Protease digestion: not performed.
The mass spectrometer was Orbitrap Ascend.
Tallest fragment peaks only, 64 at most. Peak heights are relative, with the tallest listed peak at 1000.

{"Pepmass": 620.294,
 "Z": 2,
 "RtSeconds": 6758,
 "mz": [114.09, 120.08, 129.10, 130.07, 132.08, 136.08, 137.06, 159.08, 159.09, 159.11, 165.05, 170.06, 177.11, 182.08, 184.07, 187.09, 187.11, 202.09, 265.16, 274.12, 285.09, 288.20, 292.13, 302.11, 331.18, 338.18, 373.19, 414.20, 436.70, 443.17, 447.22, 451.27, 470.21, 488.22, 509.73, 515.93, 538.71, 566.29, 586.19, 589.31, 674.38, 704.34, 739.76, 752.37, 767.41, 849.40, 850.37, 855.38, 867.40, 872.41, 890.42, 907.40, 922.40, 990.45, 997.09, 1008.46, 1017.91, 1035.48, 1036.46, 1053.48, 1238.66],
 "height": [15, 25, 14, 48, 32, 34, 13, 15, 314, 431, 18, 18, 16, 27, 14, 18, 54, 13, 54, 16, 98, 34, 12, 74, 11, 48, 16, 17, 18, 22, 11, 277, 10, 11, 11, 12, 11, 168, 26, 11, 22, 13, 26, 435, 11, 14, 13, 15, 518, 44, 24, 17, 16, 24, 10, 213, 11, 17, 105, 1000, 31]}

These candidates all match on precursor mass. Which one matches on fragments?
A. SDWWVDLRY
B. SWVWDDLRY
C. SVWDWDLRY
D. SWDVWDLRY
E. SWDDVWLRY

Answer: C

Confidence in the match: 99%
Annotation:
136.08  imm Y
159.09  imm W
159.11  a2
182.08  y1
187.11  b2
274.12  WD-CO internal
302.11  WD internal
338.18  y2
373.19  b3
451.27  y3
470.21  b4-H2O
488.22  b4
566.29  y4
752.37  y5
849.40  y6-H2O
850.37  y6-NH3
867.40  y6
1035.48  y7-H2O
1036.46  y7-NH3
1053.48  y7